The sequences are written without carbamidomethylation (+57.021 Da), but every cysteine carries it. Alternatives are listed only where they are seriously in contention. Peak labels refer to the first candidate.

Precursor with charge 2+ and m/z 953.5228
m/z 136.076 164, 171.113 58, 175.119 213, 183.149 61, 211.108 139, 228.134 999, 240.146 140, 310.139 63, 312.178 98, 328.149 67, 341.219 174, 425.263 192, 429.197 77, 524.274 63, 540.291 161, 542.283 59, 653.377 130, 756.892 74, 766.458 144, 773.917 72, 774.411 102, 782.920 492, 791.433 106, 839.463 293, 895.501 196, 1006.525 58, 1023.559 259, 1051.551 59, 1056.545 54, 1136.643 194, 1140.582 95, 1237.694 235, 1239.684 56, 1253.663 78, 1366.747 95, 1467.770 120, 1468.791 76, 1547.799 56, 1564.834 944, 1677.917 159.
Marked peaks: y1 (175.12), y2 (312.18), y3 (425.26), y4 (540.29), y5 (653.38), y6 (766.46), y7 (895.50), y8 (1023.56), y9 (1136.64), y10 (1237.69), y12 (1467.77), y13 (1564.83), y13^2 (782.92), y14 (1677.92), y14^2 (839.46), b2 (228.13), b3 (341.22), y8-NH3 (1006.53), y13-NH3 (1547.80), y13-H2O^2 (773.92), y13-NH3^2 (774.41), b2-NH3 (211.11), int. PTE-H2O (310.14), int. PTE (328.15), int. PTET (429.20), int. PTETL (542.28)
Top candidate: VQLPTETLQELLDLHR isolated at M+1
Reliability: very likely, 90%
Alternative assignments: none
Modifications: none
Chemical formula: C84H141N23O27
Monoisotopic mass: 1904.0367 Da
Neutral mass: 1905.031 Da (M+1 peak)

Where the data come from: Source species: Homo sapiens. Sample conditions: material: lung tissue; clinical group: lung adenocarcinoma tumor; method: nanoLC-MS/MS, Q Exactive Plus, data-dependent, label-free. Protease: trypsin. Acquired with HCD fragmentation.